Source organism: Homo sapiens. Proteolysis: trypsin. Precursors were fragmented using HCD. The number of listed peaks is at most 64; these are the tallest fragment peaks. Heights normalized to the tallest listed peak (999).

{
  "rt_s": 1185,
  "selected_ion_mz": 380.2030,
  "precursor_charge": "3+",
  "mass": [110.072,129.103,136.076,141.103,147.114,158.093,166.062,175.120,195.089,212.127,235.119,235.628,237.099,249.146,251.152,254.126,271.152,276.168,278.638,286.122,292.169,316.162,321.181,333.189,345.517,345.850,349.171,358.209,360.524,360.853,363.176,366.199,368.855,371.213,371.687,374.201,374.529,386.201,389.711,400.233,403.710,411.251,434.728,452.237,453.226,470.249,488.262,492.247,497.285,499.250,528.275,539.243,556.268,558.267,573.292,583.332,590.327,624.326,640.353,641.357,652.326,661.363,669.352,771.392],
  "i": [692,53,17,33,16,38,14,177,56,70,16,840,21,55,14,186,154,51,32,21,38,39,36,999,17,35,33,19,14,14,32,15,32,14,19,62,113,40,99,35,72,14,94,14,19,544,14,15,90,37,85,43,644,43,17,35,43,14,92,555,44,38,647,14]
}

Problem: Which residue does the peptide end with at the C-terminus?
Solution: R, that is, arginine.

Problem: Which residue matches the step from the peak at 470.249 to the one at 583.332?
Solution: Taking the difference yields 113.083, in agreement with leucine or isoleucine (L/I), residue mass 113.084.

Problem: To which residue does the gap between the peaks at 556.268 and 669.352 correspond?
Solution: The residue matching the gap of 113.084 is leucine or isoleucine (L/I), residue mass 113.084.

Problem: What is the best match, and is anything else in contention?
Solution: NRPMGLHGTR [high]

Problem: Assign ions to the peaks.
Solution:
* 110.07 = immonium H
* 158.09 = y1-NH3
* 175.12 = y1
* 195.09 = HG internal
* 235.63 = y4²⁺
* 251.15 = LH internal
* 254.13 = b2-NH3
* 271.15 = b2
* 276.17 = y2
* 278.64 = b5²⁺
* 286.12 = PMG internal
* 292.17 = y5²⁺
* 316.16 = y3-NH3
* 333.19 = y3
* 374.20 = precursor-H2O³⁺
* 374.53 = precursor-NH3³⁺
* 386.20 = y7²⁺
* 403.71 = b7²⁺
* 434.73 = y8²⁺
* 452.24 = y4-H2O
* 453.23 = y4-NH3
* 470.25 = y4
* 499.25 = b4
* 528.28 = a5
* 539.24 = b5-NH3
* 556.27 = b5
* 583.33 = y5
* 640.35 = y6
* 641.36 = a6
* 652.33 = b6-NH3
* 669.35 = b6
* 771.39 = y7

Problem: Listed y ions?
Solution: y1, y2, y3, y4, y5, y6, y7 and y8.